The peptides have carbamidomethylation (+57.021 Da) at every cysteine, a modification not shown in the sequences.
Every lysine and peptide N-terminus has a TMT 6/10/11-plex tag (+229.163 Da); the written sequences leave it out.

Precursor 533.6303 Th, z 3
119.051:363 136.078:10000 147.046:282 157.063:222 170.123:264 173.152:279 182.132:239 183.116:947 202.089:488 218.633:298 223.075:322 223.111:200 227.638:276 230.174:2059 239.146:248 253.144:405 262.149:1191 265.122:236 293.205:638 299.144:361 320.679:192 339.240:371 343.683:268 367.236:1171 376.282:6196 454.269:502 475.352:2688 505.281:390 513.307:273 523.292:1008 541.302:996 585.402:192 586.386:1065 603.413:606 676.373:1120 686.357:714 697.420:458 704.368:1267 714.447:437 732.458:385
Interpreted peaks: 376.282: y1 +K, 475.352: y2 +V, 603.413: y3 +Q, 732.458: y4 +E, 367.236: b1 +H, 454.269: b2 +S, 227.638: b2^2, 541.302: b3 +S, 704.368: b4 +Y, 585.402: y3-H2O, 586.386: y3-NH3, 714.447: y4-H2O, 218.633: b2-H2O^2, 523.292: b3-H2O, 262.149: b3-H2O^2, 686.357: b4-H2O, 343.683: b4-H2O^2, 339.240: a1, 513.307: a3, 676.373: a4, 136.078: imm(Y), 230.174: cleaved tag
Top hit: HSSYYEQVK
Estimated probability: 99%
PTMs: only the fixed ones; Error: +11.5 ppm; Bonds covered: 8 of 8; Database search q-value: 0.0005; Precursor neutral mass: 1597.869 Da; Residues the ladder does not order: none

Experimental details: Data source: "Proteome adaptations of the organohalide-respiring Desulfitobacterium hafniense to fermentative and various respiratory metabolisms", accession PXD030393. organism=Desulfitobacterium hafniense DCB-2. Recorded for this sample: strain: DCB-2; material: cells; extract: OFF-Gel peptide fraction; fraction: 09. The sample was digested using trypsin. Mass spectrometer: Orbitrap Fusion Lumos. Fragmentation method: HCD.